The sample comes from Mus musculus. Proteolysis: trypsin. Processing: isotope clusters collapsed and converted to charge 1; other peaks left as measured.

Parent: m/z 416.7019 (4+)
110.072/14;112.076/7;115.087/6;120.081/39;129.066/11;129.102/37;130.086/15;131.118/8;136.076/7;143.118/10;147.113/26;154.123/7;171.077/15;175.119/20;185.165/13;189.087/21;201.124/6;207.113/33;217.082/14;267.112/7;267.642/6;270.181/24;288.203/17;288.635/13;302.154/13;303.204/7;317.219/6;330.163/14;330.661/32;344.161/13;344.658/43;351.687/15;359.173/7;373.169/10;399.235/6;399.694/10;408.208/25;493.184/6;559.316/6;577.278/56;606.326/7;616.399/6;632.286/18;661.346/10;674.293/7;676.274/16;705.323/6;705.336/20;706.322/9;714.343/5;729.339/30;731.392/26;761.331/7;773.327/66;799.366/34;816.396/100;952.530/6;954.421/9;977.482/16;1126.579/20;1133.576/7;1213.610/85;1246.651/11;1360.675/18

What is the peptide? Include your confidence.
TDSFSC[Propionamide]NVRHEGLK (prob. 0.85); or none of these (prob. 0.15)

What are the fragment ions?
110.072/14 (imm H);112.076/7 (none);115.087/6 (none);120.081/39 (imm F);129.066/11 (none);129.102/37 (y1-H2O);130.086/15 (y1-NH3);131.118/8 (none);136.076/7 (none);143.118/10 (none);147.113/26 (y1);154.123/7 (none);171.077/15 (none);175.119/20 (none);185.165/13 (none);189.087/21 (a2);201.124/6 (none);207.113/33 (none);217.082/14 (b2);267.112/7 (none);267.642/6 (none);270.181/24 (none);288.203/17 (none);288.635/13 (none);302.154/13 (none);303.204/7 (none);317.219/6 (y3);330.163/14 (none);330.661/32 (none);344.161/13 (none);344.658/43 (none);351.687/15 (none);359.173/7 (none);373.169/10 (none);399.235/6 (none);399.694/10 (none);408.208/25 (none);493.184/6 (none);559.316/6 (none);577.278/56 (none);606.326/7 (none);616.399/6 (none);632.286/18 (none);661.346/10 (none);674.293/7 (b11++);676.274/16 (none);705.323/6 (none);705.336/20 (none);706.322/9 (none);714.343/5 (none);729.339/30 (none);731.392/26 (none);761.331/7 (none);773.327/66 (none);799.366/34 (none);816.396/100 (none);952.530/6 (y8);954.421/9 (none);977.482/16 (none);1126.579/20 (y9);1133.576/7 (none);1213.610/85 (y10);1246.651/11 (none);1360.675/18 (y11)

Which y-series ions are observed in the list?
y1, y3, y8, y9, y10 and y11.

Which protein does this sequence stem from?
Immunoglobulin heavy constant gamma 2B (Ighg2b, P01867), residues 308 to 321 (not unique: other genes encoding it, 3).